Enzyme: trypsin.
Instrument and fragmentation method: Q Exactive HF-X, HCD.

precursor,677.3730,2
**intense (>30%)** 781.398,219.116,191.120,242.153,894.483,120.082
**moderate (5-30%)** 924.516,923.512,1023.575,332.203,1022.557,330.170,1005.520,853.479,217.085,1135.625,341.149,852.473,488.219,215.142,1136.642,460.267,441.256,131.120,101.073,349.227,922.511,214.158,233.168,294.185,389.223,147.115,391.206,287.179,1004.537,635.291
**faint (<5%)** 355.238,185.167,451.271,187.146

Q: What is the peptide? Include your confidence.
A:
  AFLQLPNEFFK	99%

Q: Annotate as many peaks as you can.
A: Imm-Q = 101.073; Imm-F = 120.082; y1 = 147.115; a2 = 191.120; internal LQ-CO = 214.158; b2 = 219.116; internal LQ = 242.153; y2 = 294.185; b3 = 332.203; internal PNE = 341.149; internal LQL = 355.238; internal FLQ = 389.223; y6²⁺ = 391.206; y3 = 441.256; internal PNEF = 488.219; internal PNEFF = 635.291; y6 = 781.398; y7 = 894.483; y8-H2O = 1004.537; y8-NH3 = 1005.520; y9 = 1135.625

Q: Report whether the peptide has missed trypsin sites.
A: Count: 0.